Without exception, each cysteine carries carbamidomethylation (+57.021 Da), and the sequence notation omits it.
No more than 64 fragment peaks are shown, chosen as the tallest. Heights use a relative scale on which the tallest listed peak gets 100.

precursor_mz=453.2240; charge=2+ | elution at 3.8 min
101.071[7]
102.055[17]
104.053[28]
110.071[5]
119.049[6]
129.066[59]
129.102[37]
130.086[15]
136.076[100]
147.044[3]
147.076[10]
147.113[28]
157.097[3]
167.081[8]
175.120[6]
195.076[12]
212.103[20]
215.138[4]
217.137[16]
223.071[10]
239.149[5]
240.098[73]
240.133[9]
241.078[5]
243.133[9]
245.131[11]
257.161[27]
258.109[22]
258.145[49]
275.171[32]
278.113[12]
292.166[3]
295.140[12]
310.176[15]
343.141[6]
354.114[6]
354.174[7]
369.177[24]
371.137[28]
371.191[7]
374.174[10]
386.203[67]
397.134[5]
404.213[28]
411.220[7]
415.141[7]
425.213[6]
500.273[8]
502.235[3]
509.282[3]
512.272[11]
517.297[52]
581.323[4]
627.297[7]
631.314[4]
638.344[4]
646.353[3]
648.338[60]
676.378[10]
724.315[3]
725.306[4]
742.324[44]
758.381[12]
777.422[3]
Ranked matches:
1. EQMLEQK	99%
Formula: C37H64N10O14S
Monoisotopic mass: 904.4324 Da
Precursor error: +1.1 ppm
Bonds covered: 5 of 6
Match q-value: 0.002
Order not shown by the fragments: E1-Q2
Annotated peaks:
147.113	y1
275.171	y2
404.213	y3
517.297	y4
648.338	y5
258.109	b2
502.235	b4
129.102	y1-H2O
130.086	y1-NH3
257.161	y2-H2O
258.145	y2-NH3
386.203	y3-H2O
500.273	y4-NH3
631.314	y5-NH3
758.381	y6-H2O
240.098	b2-H2O
371.137	b3-H2O
102.055	a1
215.138	internal LE-CO
217.137	internal ML-CO
243.133	internal LE
245.131	internal ML
371.191	internal LEQ
374.174	internal MLE
101.071	immonium Q
104.053	immonium M

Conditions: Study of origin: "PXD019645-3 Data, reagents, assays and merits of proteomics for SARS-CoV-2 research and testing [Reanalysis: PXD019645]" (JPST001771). Experimental condition: material: cells. Enzyme: trypsin. The instrument was Orbitrap Fusion Lumos.